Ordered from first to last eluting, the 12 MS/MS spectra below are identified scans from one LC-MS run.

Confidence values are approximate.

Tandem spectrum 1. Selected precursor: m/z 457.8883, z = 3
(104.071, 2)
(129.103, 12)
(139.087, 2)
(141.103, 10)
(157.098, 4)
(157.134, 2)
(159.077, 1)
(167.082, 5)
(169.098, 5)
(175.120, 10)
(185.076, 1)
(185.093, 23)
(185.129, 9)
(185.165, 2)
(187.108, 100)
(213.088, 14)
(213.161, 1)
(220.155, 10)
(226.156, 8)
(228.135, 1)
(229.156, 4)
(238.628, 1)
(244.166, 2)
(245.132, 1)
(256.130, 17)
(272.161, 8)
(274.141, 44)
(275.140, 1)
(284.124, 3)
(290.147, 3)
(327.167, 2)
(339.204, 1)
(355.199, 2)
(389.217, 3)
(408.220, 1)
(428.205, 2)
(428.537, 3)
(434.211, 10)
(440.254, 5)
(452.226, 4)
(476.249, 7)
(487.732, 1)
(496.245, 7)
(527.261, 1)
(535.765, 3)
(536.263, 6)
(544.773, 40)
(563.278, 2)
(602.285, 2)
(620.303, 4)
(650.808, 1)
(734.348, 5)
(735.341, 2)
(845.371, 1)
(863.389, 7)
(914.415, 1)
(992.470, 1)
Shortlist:
#1 APDPKENGSSVDR (prob. 99%)
Molecular formula: C55H90N18O23 | Explained intensity: 46% | Observed mass: 1370.643 Da
Explained peaks: a2 (141.103) | b2 (169.098) | y1 (175.120) | y4(2+) (238.628) | a3 (256.130) | SSV internal (274.141) | b3 (284.124) | y2 (290.147) | PKE internal (355.199) | y3 (389.217) | y12(3+) (434.211) | y4 (476.249) | y9-NH3(2+) (487.732) | y9(2+) (496.245) | y10-H2O(2+) (535.765) | y10-NH3(2+) (536.263) | y10(2+) (544.773) | y5 (563.278) | y11(2+) (602.285) | y6 (620.303) | y12(2+) (650.808) | y7 (734.348) | b7-NH3 (735.341) | y8-H2O (845.371) | y8 (863.389)

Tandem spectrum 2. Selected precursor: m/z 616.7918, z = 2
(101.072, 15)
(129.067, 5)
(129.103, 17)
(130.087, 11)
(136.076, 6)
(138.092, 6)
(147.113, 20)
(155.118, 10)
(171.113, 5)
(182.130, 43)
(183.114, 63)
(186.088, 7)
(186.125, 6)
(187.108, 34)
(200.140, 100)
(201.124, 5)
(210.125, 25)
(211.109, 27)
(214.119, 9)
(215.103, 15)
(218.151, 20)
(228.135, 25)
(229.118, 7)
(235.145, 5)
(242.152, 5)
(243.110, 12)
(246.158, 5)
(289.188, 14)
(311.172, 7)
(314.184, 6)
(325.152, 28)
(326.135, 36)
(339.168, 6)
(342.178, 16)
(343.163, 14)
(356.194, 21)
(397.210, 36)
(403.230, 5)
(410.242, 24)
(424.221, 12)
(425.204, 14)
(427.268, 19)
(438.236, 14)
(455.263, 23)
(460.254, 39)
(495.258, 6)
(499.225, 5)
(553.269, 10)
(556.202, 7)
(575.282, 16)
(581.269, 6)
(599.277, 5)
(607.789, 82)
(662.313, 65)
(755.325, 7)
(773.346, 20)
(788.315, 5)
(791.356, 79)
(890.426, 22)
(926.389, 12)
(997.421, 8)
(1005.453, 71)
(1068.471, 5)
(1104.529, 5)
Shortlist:
#1 QVDVESDGNAAK (prob. 99%)
Molecular formula: C49H81N15O22 | Explained intensity: 69% | Observed mass: 1231.569 Da
Explained peaks: a1 (101.072) | y1-H2O (129.103) | y1-NH3 (130.087) | y1 (147.113) | NA internal (186.088) | VD-CO internal (187.108) | a2 (200.140) | y2-NH3 (201.124) | b2-H2O (210.125) | b2-NH3 (211.109) | VD internal (215.103) | y2 (218.151) | b2 (228.135) | VE internal (229.118) | GNA internal (243.110) | y3 (289.188) | b3-H2O (325.152) | b3-NH3 (326.135) | b3 (343.163) | y4 (403.230) | b4-H2O (424.221) | b4-NH3 (425.204) | y5 (460.254) | b5-H2O (553.269) | y6 (575.282) | precursor-H2O(2+) (607.789) | y7 (662.313) | b7-H2O (755.325) | y8 (791.356) | y9 (890.426) | b9-H2O (926.389) | b10-H2O (997.421) | y10 (1005.453) | b11-H2O (1068.471) | y11 (1104.529)

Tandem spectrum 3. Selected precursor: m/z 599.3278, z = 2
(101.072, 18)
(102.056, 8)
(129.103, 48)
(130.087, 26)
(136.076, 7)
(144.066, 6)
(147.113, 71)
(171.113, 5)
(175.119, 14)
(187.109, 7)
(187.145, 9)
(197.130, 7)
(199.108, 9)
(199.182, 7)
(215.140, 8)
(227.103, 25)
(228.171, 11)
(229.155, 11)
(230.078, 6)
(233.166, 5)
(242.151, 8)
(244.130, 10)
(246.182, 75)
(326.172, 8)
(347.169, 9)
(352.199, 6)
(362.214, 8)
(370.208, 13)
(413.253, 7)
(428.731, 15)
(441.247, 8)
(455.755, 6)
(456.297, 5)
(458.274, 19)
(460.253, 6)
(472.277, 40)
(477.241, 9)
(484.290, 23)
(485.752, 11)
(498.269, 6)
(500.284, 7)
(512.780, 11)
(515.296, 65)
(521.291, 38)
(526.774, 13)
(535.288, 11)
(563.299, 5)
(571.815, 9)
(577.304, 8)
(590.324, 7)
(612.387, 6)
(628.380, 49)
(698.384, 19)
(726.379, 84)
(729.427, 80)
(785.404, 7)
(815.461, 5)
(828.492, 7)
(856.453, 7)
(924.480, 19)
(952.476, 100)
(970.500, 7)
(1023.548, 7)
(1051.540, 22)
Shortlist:
#1 [Acetyl]-TIRSPEPEVK (prob. 99%)
Molecular formula: C52H88N14O18 | Explained intensity: 52% | Observed mass: 1196.641 Da
Explained peaks: immonium E (102.056) | y1-H2O (129.103) | y1-NH3 (130.087) | b1 (144.066) | y1 (147.113) | PE-CO internal (199.108) | PE internal (227.103) | y2-H2O (228.171) | a2 (229.155) | y2 (246.182) | PEV internal (326.172) | b3 (413.253) | y4 (472.277) | b4 (500.284) | precursor-H2O(2+) (590.324) | a6 (698.384) | b6 (726.379) | y7 (785.404) | y8-NH3 (924.480) | b8 (952.476) | a9 (1023.548) | b9 (1051.540)
Another precursor seems to contribute: VREVKEDNVTLGPSVR (3+, m/z 600.00): y1 (175.119) | y4 (458.274) | b4 (484.290) | y5 (515.296) | b5 (612.387) | y6 (628.380) | y7 (729.427) | y8 (828.492) | b7 (856.453) | b8 (970.500)

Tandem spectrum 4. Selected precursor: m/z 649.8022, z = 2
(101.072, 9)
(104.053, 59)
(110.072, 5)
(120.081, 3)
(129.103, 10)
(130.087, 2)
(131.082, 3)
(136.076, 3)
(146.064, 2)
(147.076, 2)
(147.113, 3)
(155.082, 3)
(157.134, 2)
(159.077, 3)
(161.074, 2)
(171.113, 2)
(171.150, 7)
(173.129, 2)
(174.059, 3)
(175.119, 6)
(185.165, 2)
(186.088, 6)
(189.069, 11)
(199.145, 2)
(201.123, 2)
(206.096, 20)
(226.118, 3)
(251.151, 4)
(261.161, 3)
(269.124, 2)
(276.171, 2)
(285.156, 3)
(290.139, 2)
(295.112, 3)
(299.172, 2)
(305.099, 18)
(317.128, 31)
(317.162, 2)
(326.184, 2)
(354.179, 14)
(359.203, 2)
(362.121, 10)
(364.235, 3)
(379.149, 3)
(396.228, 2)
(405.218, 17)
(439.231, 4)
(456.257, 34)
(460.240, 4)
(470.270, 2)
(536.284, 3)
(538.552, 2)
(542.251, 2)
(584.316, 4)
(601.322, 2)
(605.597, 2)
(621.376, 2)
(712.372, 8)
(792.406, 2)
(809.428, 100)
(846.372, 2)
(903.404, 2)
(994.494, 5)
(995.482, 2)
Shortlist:
#1 [Acetyl]-MMGQPGAQPPSR (prob. 99%)
Molecular formula: C53H87N17O17S2 | Explained intensity: 73% | Observed mass: 1297.590 Da
Explained peaks: immonium Q (101.072) | immonium M (104.053) | a1 (146.064) | PG internal (155.082) | MG-CO internal (161.074) | b1 (174.059) | y1 (175.119) | GQ internal (186.088) | MG internal (189.069) | QP internal (226.118) | b2 (305.099) | MGQ internal (317.128) | QPGA internal (354.179) | y3 (359.203) | b3 (362.121) | y8(2+) (405.218) | y4-NH3 (439.231) | y4 (456.257) | y9-H2O(2+) (460.240) | y5 (584.316) | y7 (712.372) | y8-NH3 (792.406) | y8 (809.428)

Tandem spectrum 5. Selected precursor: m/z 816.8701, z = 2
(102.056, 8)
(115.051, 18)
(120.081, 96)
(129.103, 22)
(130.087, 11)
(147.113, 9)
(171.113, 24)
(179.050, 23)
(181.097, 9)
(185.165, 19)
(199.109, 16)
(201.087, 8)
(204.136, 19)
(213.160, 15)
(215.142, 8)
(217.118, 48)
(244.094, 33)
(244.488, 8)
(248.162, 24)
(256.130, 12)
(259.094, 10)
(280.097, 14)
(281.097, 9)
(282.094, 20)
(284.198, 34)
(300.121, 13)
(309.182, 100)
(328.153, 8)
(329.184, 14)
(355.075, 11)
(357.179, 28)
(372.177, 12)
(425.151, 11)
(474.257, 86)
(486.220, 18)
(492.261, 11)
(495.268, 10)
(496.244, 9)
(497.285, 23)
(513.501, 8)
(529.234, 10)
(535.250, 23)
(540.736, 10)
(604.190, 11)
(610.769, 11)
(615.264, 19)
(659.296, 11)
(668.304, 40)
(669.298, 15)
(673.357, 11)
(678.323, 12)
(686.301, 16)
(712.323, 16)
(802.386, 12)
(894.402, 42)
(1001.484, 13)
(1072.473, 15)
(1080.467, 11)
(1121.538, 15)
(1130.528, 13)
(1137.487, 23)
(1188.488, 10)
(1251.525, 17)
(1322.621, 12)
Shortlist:
#1 [Gln->pyro-Glu]-QVSPTGWSEGEC[Carbamidomethyl]KGK (prob. 99%)
Molecular formula: C69H105N19O25S | Explained intensity: 21% | Observed mass: 1631.726 Da
Explained peaks: immonium E (102.056) | y1-H2O (129.103) | y1-NH3 (130.087) | y1 (147.113) | y2 (204.136) | y4 (492.261) | b5 (496.244) | b6-H2O (535.250) | y9(2+) (540.736) | y11-H2O(2+) (610.769) | y12-H2O(2+) (659.296) | y12(2+) (668.304) | y6 (678.323) | y8 (894.402) | y9 (1080.467) | y10 (1137.487)

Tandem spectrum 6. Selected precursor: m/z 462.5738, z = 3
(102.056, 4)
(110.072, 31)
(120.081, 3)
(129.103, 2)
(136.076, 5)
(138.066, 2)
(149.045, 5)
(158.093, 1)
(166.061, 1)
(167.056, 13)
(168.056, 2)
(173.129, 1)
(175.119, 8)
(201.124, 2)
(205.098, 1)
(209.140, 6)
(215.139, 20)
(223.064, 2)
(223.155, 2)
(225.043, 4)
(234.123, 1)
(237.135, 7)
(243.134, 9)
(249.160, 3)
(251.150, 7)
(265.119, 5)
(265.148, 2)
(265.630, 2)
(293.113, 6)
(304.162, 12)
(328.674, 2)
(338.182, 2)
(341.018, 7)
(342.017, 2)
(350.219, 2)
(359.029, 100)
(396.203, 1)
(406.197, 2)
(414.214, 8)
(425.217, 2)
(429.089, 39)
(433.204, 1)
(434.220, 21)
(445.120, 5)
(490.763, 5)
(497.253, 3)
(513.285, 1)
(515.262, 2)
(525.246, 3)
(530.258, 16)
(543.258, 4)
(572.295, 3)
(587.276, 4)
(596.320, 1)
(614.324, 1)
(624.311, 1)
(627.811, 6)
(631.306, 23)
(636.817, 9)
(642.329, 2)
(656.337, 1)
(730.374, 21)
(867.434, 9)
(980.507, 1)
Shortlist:
#1 IEYLHVTPEER (prob. 99%)
Molecular formula: C62H96N16O20 | Explained intensity: 55% | Observed mass: 1384.700 Da
Explained peaks: immonium E (102.056) | immonium H (110.072) | immonium Y (136.076) | y1-NH3 (158.093) | VT-CO internal (173.129) | y1 (175.119) | VT internal (201.124) | HV-CO internal (209.140) | a2 (215.139) | LH-CO internal (223.155) | HV internal (237.135) | b2 (243.134) | LH internal (251.150) | EY-CO internal (265.119) | y4(2+) (265.630) | EY internal (293.113) | y2 (304.162) | b5(2+) (328.674) | HVT internal (338.182) | LHV internal (350.219) | b3 (406.197) | YLH internal (414.214) | y7-H2O(2+) (425.217) | y3 (433.204) | y7(2+) (434.220) | y8(2+) (490.763) | YLHV internal (513.285) | y4 (530.258) | EYLH internal (543.258) | y9(2+) (572.295) | y10-H2O(2+) (627.811) | y5 (631.306) | y10(2+) (636.817) | b5 (656.337) | y6 (730.374) | y7 (867.434)

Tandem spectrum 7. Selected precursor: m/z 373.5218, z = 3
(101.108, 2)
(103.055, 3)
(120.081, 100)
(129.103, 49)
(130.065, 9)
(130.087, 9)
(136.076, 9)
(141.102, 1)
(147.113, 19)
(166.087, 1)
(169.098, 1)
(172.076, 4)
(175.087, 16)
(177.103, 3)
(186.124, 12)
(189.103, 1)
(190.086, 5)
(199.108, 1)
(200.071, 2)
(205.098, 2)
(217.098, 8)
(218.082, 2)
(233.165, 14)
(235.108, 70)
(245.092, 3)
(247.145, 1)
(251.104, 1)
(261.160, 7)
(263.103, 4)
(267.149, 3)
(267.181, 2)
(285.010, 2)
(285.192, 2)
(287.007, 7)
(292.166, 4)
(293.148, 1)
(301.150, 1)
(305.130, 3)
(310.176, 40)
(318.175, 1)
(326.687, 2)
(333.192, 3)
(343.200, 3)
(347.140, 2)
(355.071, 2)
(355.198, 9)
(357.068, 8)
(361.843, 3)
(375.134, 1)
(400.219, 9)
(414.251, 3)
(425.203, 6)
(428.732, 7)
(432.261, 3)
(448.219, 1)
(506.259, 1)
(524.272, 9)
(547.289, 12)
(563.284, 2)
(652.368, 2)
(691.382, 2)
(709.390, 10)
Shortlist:
#1 DFFGKVDYK (prob. 99%)
Molecular formula: C54H75N11O15 | Explained intensity: 75% | Observed mass: 1117.544 Da
Explained peaks: immonium K (101.108) | immonium F (120.081) | y1-H2O (129.103) | y1-NH3 (130.087) | immonium Y (136.076) | y1 (147.113) | FG-CO internal (177.103) | GK internal (186.124) | FG internal (205.098) | a2 (235.108) | b2-H2O (245.092) | b2 (263.103) | GKV internal (285.192) | y2-H2O (292.166) | y2-NH3 (293.148) | y2 (310.176) | y5-NH3(2+) (318.175) | y5(2+) (326.687) | FGK internal (333.192) | KVD internal (343.200) | y6(2+) (355.198) | GKVD internal (400.219) | y3 (425.203) | y7(2+) (428.732) | FGKV internal (432.261) | y4-H2O (506.259) | y4 (524.272) | y5 (652.368) | y6-H2O (691.382) | y6 (709.390)

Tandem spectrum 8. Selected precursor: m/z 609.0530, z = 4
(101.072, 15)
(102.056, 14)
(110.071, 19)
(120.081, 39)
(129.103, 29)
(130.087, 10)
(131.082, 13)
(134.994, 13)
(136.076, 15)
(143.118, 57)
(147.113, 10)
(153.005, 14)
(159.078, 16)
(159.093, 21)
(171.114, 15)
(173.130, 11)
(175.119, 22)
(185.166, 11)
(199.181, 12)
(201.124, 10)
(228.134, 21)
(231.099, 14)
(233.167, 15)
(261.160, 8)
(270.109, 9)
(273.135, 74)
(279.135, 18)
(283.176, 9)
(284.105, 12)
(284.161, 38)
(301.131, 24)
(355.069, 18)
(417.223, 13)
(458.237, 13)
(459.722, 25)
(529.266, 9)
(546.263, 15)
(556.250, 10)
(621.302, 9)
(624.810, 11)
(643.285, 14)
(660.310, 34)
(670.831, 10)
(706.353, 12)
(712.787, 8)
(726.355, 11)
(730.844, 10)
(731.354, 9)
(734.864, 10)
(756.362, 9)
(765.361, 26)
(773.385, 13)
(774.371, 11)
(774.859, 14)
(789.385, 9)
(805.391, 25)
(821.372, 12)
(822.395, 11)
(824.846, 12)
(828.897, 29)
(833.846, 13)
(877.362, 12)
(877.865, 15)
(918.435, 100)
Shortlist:
#1 FLQQTHLHQDPDSLLNENGAR (prob. 90%)
Molecular formula: C104H161N33O35 | Explained intensity: 27% | Observed mass: 2432.183 Da
Explained peaks: immonium Q (101.072) | immonium E (102.056) | immonium H (110.071) | immonium F (120.081) | y1 (175.119) | a2 (233.167) | b2 (261.160) | y4 (417.223) | y5 (546.263) | b10(2+) (624.810) | y6-NH3 (643.285) | y6 (660.310) | b12(2+) (730.844) | y7-NH3 (756.362) | b13-H2O(2+) (765.361) | y7 (773.385) | b13(2+) (774.371) | y14-NH3(2+) (774.859) | b14-NH3(2+) (822.395)

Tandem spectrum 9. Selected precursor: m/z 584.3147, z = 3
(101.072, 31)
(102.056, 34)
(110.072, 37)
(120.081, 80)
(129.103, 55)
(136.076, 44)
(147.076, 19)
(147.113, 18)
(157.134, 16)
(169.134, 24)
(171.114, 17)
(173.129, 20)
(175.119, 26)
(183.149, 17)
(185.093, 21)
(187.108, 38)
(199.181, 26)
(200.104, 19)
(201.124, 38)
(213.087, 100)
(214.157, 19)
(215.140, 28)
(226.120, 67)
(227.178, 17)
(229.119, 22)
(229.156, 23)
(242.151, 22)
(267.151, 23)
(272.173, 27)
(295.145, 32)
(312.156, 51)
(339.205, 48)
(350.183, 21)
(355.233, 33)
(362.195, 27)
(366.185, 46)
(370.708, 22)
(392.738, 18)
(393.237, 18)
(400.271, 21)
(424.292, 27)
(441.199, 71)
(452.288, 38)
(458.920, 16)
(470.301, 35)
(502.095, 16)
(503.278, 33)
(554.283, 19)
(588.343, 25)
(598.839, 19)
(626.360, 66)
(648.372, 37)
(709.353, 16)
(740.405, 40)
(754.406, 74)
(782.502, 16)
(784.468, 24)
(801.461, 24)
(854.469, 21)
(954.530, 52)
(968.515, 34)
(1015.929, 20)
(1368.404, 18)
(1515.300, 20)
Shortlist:
#1 GSVPDVEITINPEKPR (prob. 99%)
Molecular formula: C76H127N21O26 | Explained intensity: 34% | Observed mass: 1749.922 Da
Explained peaks: immonium E (102.056) | y1 (175.119) | b3-H2O (226.120) | y2 (272.173) | VPD internal (312.156) | y6-NH3(2+) (362.195) | y6(2+) (370.708) | y3 (400.271) | PDVE internal (441.199) | y13(3+) (503.278) | PDVEI internal (554.283) | y10(2+) (598.839) | y5 (626.360) | y11(2+) (648.372) | y6 (740.405) | y13(2+) (754.406) | y8 (954.530)

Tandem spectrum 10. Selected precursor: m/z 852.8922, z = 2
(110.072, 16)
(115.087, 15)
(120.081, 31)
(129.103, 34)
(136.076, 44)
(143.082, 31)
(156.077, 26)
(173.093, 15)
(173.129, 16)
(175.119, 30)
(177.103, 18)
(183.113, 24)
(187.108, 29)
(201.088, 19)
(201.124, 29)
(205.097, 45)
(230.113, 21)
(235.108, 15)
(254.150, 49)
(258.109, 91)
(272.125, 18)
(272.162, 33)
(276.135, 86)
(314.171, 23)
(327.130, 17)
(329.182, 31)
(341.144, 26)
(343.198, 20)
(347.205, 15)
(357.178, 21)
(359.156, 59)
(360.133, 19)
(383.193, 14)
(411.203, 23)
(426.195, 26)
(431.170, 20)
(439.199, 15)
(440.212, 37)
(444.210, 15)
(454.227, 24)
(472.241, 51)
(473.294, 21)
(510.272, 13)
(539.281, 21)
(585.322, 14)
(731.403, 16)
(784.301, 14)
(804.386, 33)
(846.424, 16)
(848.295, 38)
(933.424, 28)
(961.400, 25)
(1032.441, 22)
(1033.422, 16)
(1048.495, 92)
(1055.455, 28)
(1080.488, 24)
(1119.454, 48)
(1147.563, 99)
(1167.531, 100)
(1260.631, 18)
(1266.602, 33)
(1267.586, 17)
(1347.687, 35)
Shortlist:
#1 GFAYVSFESEDAVQR (prob. 90%)
Molecular formula: C76H109N19O26 | Explained intensity: 26% | Observed mass: 1703.770 Da
Explained peaks: immonium F (120.081) | immonium Y (136.076) | y1 (175.119) | a2 (177.103) | b2 (205.097) | b3 (276.135) | a4 (411.203) | b4 (439.199) | y7 (804.386) | y8 (933.424) | y9 (1080.488) | y10 (1167.531) | y11 (1266.602)

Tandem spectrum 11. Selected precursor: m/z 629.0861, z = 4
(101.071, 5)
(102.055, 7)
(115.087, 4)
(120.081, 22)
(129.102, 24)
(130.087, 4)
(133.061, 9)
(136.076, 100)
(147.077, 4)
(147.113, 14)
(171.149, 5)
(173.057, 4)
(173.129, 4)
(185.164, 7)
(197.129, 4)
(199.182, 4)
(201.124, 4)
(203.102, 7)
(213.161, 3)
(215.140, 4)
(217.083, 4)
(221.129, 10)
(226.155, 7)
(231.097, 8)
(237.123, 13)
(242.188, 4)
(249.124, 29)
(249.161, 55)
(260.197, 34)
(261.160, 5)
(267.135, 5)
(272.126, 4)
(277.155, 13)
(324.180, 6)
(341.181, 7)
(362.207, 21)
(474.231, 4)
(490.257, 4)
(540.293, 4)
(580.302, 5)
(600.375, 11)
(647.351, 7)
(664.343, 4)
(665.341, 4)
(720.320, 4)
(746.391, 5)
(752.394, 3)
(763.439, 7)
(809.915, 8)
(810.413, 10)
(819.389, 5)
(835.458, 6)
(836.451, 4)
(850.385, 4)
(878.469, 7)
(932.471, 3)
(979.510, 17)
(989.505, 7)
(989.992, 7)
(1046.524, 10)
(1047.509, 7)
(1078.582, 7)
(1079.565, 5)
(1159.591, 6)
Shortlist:
#1 YLTEEAFKGSPVIVTDYPKDIK (prob. 90%)
Molecular formula: C117H181N25O36 | Explained intensity: 65% | Observed mass: 2512.315 Da
Explained peaks: immonium E (102.055) | immonium F (120.081) | y1-H2O (129.102) | y1-NH3 (130.087) | immonium Y (136.076) | y1 (147.113) | VT-CO internal (173.129) | VI-CO internal (185.164) | PV internal (197.129) | VT internal (201.124) | TE-CO internal (203.102) | VI internal (213.161) | LT internal (215.140) | TD internal (217.083) | PK internal (226.155) | TE internal (231.097) | y2-H2O (242.188) | a2 (249.161) | y2 (260.197) | b2 (277.155) | PKD internal (341.181) | y8(2+) (490.257) | y5 (600.375) | y20(3+) (746.391) | y6 (763.439) | b15-NH3(2+) (809.915) | b15-NH3(2+) M+1 (810.413) | y7 (878.469) | y8 (979.510) | y9 (1078.582)

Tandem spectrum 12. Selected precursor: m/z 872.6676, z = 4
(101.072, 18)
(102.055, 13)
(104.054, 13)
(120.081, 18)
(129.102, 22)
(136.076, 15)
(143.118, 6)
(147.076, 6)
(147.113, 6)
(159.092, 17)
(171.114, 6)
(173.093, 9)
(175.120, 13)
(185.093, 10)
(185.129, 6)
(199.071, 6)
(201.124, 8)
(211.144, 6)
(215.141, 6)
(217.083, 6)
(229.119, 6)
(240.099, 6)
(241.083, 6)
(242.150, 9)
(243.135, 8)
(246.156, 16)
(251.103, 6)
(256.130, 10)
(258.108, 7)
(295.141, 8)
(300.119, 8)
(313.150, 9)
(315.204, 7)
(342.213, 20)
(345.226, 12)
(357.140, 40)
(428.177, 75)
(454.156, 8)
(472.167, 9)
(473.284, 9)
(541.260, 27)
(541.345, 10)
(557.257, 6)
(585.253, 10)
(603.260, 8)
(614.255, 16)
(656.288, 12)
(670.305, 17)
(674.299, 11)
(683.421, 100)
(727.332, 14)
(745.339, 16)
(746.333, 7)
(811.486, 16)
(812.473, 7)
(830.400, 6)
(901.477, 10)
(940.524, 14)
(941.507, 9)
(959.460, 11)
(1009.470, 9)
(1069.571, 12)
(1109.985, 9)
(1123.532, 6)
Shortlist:
#1 ESDTGLAAPSQWDLVSDKQMMQEEQPLQVAR (prob. 90%)
Molecular formula: C147H235N41O53S2 | Explained intensity: 57% | Observed mass: 3486.641 Da
Explained peaks: immonium Q (101.072) | a1 (102.055) | immonium M (104.054) | GL-CO internal (143.118) | immonium W (159.092) | GL internal (171.114) | y1 (175.120) | PS internal (185.093) | LA internal (185.129) | b2-H2O (199.071) | DL-CO internal (201.124) | PL internal (211.144) | b2 (217.083) | DL internal (229.119) | QE-H2O internal (240.099) | LQ internal (242.150) | y2 (246.156) | APS internal (256.130) | QE internal (258.108) | PSQ-H2O internal (295.141) | PSQ internal (313.150) | y6(2+) (342.213) | y3 (345.226) | b5-H2O (472.167) | y4 (473.284) | b6-H2O (585.253) | b6 (603.260) | PSQWD internal (614.255) | b7-H2O (656.288) | b7 (674.299) | y6 (683.421) | b8-H2O (727.332) | b8 (745.339) | y7 (811.486) | y8 (940.524) | y16(2+) (959.460) | y9 (1069.571)

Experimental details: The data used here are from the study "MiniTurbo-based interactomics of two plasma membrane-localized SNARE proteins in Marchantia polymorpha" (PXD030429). The sample is from Marchantia polymorpha. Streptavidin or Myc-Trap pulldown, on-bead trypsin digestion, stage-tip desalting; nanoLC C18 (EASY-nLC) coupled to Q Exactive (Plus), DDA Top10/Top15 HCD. The digesting enzyme was trypsin. Spectra from Q Exactive, fragmentation method HCD.